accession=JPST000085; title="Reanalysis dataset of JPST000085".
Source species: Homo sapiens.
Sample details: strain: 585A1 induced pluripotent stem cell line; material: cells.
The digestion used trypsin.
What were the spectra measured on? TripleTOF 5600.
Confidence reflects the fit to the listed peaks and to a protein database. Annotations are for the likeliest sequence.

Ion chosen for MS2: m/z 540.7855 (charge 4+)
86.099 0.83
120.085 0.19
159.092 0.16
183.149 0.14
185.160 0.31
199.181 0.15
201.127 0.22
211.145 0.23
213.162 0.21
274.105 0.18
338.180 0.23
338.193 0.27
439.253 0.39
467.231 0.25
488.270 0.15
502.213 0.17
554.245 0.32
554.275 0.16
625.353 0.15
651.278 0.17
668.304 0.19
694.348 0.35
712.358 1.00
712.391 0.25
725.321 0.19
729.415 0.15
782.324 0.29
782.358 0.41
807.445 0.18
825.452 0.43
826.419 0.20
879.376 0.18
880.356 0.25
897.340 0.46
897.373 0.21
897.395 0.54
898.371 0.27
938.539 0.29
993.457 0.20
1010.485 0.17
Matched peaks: y2 +YR (338.18), y3 +E (467.23), y5 +NS (668.30), y6 +G (725.32), y7 +G (782.36), y8 +D (897.37), b2 +LV (213.16), y5-NH3 (651.28), y8-H2O (879.38), y8-NH3 (880.36), int DTG (274.11), immonium L/I (86.10)
Suggested sequence: LVPLLDTGDIIIDGGNSEYR
Certainty: 0.90
Competing matches: none found
Mods: none; Calculated monoisotopic mass: 2159.1110 Da; Share of listed intensity explained: 30%; Order taken from the database: L1-V2, P3-I12, N16-S17, Y19-R20